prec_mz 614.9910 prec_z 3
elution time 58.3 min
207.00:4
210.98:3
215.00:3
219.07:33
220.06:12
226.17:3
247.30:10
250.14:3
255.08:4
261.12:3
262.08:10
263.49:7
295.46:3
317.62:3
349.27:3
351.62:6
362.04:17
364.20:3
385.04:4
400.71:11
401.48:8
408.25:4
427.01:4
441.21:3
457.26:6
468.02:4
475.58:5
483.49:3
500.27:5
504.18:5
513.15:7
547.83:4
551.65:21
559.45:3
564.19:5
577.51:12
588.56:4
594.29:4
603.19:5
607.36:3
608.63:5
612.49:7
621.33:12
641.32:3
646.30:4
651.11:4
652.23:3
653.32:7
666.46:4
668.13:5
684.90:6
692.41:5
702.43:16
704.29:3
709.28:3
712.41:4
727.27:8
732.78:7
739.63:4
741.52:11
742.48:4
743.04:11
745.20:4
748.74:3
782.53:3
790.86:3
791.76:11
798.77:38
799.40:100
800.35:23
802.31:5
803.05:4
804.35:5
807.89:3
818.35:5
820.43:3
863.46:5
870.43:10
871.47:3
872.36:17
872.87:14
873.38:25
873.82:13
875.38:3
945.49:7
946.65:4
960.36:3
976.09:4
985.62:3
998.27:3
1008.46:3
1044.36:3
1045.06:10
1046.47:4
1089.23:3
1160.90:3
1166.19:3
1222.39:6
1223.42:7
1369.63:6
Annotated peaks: 262.08 is y2 +DK, 504.18 is y4 +EI, 702.43 is y6 +PT, 799.40 is y7 +P, 870.43 is y8 +A, 684.90 is y12 2+, 741.52 is y13 2+ +L, 798.77 is y14 2+ +D, 872.36 is y15 2+ +F, 247.30 is b2 +VF, 362.04 is b3 +D, 791.76 is b14 2+, 219.07 is a2, 800.35 is y7 isotope, 871.47 is y8 isotope
Peptide matches:
1) VFDLNRLDAPPTEIDK, almost certain, 99%
Mods: none
Monoisotopic mass: 1841.9523 Da
Precursor error: -0.6 ppm
Cleavages seen: 9 of 15
Precursor neutral mass: 1841.951 Da
Order not shown by the fragments: N5-D8, P11-T12, E13-I14, D15-K16

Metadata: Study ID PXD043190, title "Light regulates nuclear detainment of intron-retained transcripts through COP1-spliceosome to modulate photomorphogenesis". Sample source (organism): Arabidopsis thaliana. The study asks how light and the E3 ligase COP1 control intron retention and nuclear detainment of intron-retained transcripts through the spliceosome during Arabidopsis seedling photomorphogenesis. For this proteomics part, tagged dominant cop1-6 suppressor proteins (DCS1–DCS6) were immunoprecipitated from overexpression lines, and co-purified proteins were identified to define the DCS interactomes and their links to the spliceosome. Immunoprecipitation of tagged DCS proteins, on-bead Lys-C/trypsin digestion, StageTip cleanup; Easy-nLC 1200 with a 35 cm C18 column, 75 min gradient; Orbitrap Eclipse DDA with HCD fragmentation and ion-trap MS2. Experimental condition: genotype: DCS6 overexpression (YFP tag); treatment: immunoprecipitation bait DCS6 (YFP tag). Cleaved with trypsin. Fragmentation was done with HCD. Fragment m/z values are accurate only to about 0.5.